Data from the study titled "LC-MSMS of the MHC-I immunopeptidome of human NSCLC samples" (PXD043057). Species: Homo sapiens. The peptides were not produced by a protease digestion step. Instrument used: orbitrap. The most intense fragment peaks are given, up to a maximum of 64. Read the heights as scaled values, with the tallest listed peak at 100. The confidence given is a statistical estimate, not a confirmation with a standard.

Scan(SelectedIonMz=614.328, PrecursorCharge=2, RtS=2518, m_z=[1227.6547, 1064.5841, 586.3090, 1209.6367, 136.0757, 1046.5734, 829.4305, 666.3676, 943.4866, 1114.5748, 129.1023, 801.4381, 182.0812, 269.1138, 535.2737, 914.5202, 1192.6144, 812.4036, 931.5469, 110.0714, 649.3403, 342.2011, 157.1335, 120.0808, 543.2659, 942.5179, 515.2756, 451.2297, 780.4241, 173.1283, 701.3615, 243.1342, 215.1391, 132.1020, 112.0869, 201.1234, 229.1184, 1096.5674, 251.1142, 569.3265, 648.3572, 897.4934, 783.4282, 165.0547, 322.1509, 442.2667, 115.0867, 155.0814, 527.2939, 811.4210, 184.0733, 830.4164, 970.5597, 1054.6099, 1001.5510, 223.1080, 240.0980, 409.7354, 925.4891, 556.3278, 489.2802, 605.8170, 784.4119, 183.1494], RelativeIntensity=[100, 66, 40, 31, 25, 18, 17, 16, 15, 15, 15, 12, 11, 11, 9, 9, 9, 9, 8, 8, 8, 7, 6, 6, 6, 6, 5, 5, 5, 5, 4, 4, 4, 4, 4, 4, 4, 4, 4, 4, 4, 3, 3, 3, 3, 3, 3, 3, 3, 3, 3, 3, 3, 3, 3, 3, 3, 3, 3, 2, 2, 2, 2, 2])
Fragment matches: {"y1 +Y": 182.0812, "y2 +S": 269.1138, "y5 +RYL": 701.3615, "y7 +LE": 943.4866, "b4": 527.2939, "b5^2+ +R": 342.2011, "b8 +YLS": 1046.5734, "b5-17": 666.3676, "b6-17": 829.4305, "b7-17": 942.5179, "b8-17^2+": 515.2756, "p-17^2+": 605.8170, "p": 1227.6547, "Imm-R-17": 112.0869, "Imm-Y": 136.0757}
Sequence: QRLERYLSY [99%]
Formula: C55H86N16O16 | Calculated mass: 1226.6408 Da | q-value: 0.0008 | Protein's organism: Homo sapiens | Measured neutral mass: 1226.641 Da